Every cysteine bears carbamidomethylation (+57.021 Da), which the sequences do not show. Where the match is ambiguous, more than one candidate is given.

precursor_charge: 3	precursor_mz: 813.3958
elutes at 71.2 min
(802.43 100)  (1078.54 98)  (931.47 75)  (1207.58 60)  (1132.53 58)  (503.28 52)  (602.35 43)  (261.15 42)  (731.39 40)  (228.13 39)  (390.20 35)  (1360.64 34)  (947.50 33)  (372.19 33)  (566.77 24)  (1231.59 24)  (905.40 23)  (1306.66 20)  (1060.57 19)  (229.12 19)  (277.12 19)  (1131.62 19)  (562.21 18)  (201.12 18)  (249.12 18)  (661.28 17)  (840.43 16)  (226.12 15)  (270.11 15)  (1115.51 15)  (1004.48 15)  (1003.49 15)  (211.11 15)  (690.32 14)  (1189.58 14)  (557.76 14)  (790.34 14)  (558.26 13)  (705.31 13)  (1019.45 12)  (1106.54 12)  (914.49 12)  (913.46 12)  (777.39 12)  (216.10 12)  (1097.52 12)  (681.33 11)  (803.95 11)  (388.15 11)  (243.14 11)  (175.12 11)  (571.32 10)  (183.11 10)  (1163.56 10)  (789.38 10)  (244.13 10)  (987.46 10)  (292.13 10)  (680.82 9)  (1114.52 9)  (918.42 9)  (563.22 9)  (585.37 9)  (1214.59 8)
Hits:
1) INTNKPGDYEVEFEAEVLENK | very strong, 99%
Formula: C107H164N26O39 | Theoretical neutral mass: 2437.1649 Da | Error: +0.3 ppm | Explained intensity: 76% | Cleavages seen: 14 of 20 | Source protein: Apolipophorins (100120378, A0A7M7G5E8) | Observed mass: 2437.166 Da | Residues whose order the peaks leave open: I1-N2, T3-K5, P6-D8, N20-K21
Labelled peaks:
EV-CO internal 201.12
b2-NH3 211.11
NT internal 216.10
b2 228.13
EV internal 229.12
y4-H2O 2+ 243.14
y2-NH3 244.13
EF-CO internal 249.12
y2 261.15
PGD internal 270.11
EF internal 277.12
y3-H2O 372.19
y3 390.20
y4 503.28
b10-H2O 2+ 557.76
b10-NH3 2+ 558.26
b10 2+ 566.77
b5 571.32
y5 602.35
PGDYEV internal 661.28
b12 2+ 680.82
b12 2+ M+1 681.33
y6 731.39
y7 802.43
b8 840.43
y8-H2O 913.46
y8 931.47
b9 1003.49
y9 1078.54
y19-NH3 2+ 1097.52
b10-H2O 1114.52
b10-NH3 1115.51
b10 1132.53
y10-H2O 1189.58
y10 1207.58
b11 1231.59
y11 1306.66
b12 1360.64

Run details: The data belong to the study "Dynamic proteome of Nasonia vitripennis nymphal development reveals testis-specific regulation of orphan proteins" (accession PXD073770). The sample is from Nasonia vitripennis. Digestion protease: trypsin. Acquisition was done on Q Exactive HF.